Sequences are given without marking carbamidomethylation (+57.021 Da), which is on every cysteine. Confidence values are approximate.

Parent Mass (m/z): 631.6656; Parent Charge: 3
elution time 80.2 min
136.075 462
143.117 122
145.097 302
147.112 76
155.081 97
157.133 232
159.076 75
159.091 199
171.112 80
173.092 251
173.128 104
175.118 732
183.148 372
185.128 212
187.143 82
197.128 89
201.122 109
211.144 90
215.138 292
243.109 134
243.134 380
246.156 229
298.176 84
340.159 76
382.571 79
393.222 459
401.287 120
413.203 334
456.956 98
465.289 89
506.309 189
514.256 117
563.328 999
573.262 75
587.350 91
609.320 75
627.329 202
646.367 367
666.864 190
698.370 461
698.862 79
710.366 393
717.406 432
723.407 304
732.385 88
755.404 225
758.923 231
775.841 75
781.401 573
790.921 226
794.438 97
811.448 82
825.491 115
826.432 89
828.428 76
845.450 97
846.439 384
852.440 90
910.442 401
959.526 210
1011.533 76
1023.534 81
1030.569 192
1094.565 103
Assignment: ATPLSDTLALEAM[Oxidation]GLFAR 0.99
Modified residues: oxidation on M13
Formula: C83H137N21O27S
Theoretical neutral mass: 1891.9713 Da
Precursor error: +1.9 ppm
Backbone bonds with an ion: 11 of 17
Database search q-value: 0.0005
Precursor neutral mass: 1891.975 Da
Assignments:
| m/z | ion |
|---|---|
| 145.097 | a_2 |
| 155.081 | b_2-H2O |
| 173.092 | b_2 |
| 175.118 | y_1 |
| 246.156 | y_2 |
| 298.176 | internal PLS |
| 393.222 | y_3 |
| 413.203 | internal PLSD |
| 506.309 | y_4 |
| 563.328 | y_5 |
| 627.329 | internal PLSDTL |
| 646.367 | y_6-CH4SO |
| 710.366 | y_6 |
| 717.406 | y_7-CH4SO |
| 781.401 | y_7 |
| 852.440 | b_9-H2O |
| 910.442 | y_8 |
| 959.526 | y_9-CH4SO |
| 1023.534 | y_9 |
| 1030.569 | y_10-CH4SO |
| 1094.565 | y_10 |

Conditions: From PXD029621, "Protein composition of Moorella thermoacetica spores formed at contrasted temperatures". This one is from Moorella thermoacetica ATCC 39073. Recorded for this sample: strain: ATCC 39073; material: spores; treatment: sporulation at 55 °C; medium: meat liver agar; extract: total spore protein extract. enzyme=trypsin. Run on Exactive Plus, fragmented with HCD.